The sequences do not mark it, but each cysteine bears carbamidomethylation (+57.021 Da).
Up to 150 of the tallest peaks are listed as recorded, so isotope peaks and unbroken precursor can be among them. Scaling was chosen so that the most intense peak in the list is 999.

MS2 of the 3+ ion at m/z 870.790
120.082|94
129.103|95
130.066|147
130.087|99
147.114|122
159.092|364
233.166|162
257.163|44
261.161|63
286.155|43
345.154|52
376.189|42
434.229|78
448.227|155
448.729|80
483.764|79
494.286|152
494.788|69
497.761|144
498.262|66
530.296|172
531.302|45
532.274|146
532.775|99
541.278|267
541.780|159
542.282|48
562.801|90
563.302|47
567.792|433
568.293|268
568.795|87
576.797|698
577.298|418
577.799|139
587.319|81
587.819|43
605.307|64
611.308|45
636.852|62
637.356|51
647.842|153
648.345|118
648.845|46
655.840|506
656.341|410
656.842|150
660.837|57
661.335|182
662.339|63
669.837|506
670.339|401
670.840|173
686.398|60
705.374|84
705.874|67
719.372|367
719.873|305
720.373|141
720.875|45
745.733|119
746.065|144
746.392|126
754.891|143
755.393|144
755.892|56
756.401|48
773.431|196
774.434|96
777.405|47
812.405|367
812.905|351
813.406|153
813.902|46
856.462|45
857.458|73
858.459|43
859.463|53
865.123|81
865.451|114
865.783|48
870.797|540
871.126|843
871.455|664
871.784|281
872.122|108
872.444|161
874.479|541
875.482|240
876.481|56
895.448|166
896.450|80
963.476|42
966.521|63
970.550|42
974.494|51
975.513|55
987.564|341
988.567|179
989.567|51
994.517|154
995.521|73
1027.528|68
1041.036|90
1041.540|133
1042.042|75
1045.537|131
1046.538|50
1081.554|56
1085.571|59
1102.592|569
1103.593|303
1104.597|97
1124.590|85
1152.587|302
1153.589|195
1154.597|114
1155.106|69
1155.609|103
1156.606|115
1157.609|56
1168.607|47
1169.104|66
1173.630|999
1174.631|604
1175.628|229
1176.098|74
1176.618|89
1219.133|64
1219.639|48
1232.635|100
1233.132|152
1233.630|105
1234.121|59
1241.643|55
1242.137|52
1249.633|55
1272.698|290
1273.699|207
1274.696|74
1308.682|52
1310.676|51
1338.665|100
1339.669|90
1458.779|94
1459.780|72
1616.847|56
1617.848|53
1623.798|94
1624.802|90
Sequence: LFDERPHVSAWVADITSRPSAQK (secure)
Modified residues: none
Elemental formula: C116H180N34O35
Calculated monoisotopic mass: 2609.3350 Da
Explained intensity: 85%
Backbone bonds with an ion: 17 of 22
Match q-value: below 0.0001
Source protein: Glutathione S-transferase F6 (GSTF6, P42760)
Organism: Arabidopsis thaliana
Precursor neutral mass: 2609.348 Da
Order not fixed by the main ion series: L1-F2, E4-R5, P6-H7, P19-A21
Ions assigned: 1173.630 y_11, 871.126 p+++ 13C, 576.797 b_10++, 871.455 p+++ 13C2, 1174.631 y_11 13C, 1102.592 y_10, 874.479 y_8, 870.797 p+++, 669.837 b_11++, 567.792 b_10-H2O++, 577.298 b_10++ 13C, 670.339 b_11++ 13C, 719.372 b_12++, 812.405 b_14++, 159.092 imm W, 812.905 b_14++ 13C, 987.564 y_9, 719.873 b_12++ 13C, 1103.593 y_10 13C, 1152.587 b_10, 1272.698 y_12, 871.784 p+++ 13C3, 568.293 b_10-H2O++ 13C, 541.278 b_9++, 875.482 y_8 13C, 1175.628 y_11 13C2, 1273.699 y_12 13C, 773.431 y_7, 1153.589 b_10 13C, 661.335 b_5, 988.567 y_9 13C, 670.840 b_11++ 13C2, 530.296 y_5, 895.448 b_7, 233.166 a_2, 541.780 b_9++ 13C, 448.227 b_7++, 994.517 b_8, 813.406 b_14++ 13C2, 494.286 y_9++, 1233.132 b_22++ 13C, 532.274 b_9-H2O++, 755.393 b_13++ 13C, 497.761 b_8++, 746.065 y_20+++ 13C, 754.891 b_13++, 720.373 b_12++ 13C2, 577.799 b_10++ 13C2, 1041.540 b_18++ 13C, 147.114 y_1, 745.733 y_20+++, 1156.606 y_11-NH3, 865.451 p-NH3+++ 13C, 1154.597 b_10 13C2, 1233.630 b_22++ 13C2, 1155.609 b_10 13C3, 1232.635 b_22++, 1338.665 b_11, 532.775 b_9-H2O++ 13C, 130.087 y_1-NH3, 1104.597 y_10 13C2, 774.434 y_7 13C, 129.103 y_1-H2O, 120.082 imm F, 1458.779 y_13, 1623.798 b_14, 1624.802 b_14 13C, 1041.036 b_18++, 1339.669 b_11 13C, 568.795 b_10-H2O++ 13C2, 1124.590 a_10, 865.123 p-NH3+++, 587.319 y_11++, 448.729 b_7++ 13C, 896.450 b_7 13C, 1042.042 b_18++ 13C2, 1274.696 y_12 13C2, 857.458 y_8-NH3, 995.521 b_8 13C, 1459.780 y_13 13C, 494.788 y_9++ 13C, 498.262 b_8++ 13C, 1169.104 b_21++ 13C, 662.339 b_5 13C, 261.161 b_2, 966.521 y_18-H2O++, 636.852 y_12++, 686.398 y_6, 1085.571 y_10-NH3, 1234.121 b_22++ 13C3, 660.837 b_11-H2O++, 755.892 b_13++ 13C2, 1157.609 y_11-NH3 13C, 1616.847 y_15, 876.481 y_8 13C2, 1081.554 b_9, 975.513 y_18++, 1617.848 y_15 13C, 637.356 y_12++ 13C, 1310.676 a_11, 989.567 y_9 13C2, 542.282 b_9++ 13C2, 865.783 p-NH3+++ 13C2, 1168.607 b_21++, 813.902 b_14++ 13C3, 856.462 y_8-H2O, 720.875 b_12++ 13C3, 531.302 y_5 13C, 257.163 y_2-H2O, 587.819 y_11++ 13C, 858.459 y_8-NH3 13C, 286.155 ER internal, 376.189 b_3

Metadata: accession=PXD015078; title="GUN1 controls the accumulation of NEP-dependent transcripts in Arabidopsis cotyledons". The sample was taken from Arabidopsis thaliana. Experimental condition: strain: Col-0; genotype: wild type; material: seedlings (cotyledons); treatment: lincomycin; time: 6 days after sowing; extract: soluble protein fraction. The proteins were cleaved with trypsin. What were the spectra measured on? Q Exactive.